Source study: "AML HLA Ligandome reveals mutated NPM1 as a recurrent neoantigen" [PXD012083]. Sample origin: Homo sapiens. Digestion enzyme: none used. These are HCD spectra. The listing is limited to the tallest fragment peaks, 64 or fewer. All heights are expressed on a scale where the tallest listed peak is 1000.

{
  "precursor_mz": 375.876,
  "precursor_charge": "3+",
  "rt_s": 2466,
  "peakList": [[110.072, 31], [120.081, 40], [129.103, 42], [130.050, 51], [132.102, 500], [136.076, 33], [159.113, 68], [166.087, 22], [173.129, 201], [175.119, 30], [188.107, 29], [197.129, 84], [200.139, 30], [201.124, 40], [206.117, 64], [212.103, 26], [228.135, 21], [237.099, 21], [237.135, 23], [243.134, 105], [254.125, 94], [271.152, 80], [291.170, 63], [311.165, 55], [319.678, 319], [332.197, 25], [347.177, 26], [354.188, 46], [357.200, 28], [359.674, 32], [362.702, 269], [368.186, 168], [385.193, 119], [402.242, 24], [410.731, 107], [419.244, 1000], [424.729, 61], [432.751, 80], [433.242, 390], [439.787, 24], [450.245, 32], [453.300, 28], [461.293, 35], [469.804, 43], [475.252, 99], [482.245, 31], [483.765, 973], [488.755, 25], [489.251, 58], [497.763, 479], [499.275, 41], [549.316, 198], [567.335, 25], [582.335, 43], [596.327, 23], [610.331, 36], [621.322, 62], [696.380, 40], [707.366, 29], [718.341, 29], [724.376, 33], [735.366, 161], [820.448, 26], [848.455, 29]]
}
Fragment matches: {"132.102": "y1", "200.139": "internal-NL-28", "212.103": "internal-NP", "228.135": "internal-NL", "243.134": "y2-18", "254.125": "b2-17", "271.152": "b2", "311.165": "b5-17^2+", "319.678": "b5^2+", "357.200": "a3", "362.702": "y6-17^2+", "368.186": "b6-17^2+", "385.193": "b3", "424.729": "b7-17^2+", "433.242": "b7^2+", "482.245": "b4", "488.755": "b8-18^2+", "489.251": "b8-17^2+", "497.763": "b8^2+", "610.331": "internal-PRNLE", "621.322": "b5-17", "735.366": "b6-17", "848.455": "b7-17"}
Candidates, best first:
1. NRNPRNLEL (secure, 99%)
PTMs: none | Theoretical neutral mass: 1124.6051 Da | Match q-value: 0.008 | Residues the ladder does not order: N1-R2, N6-L7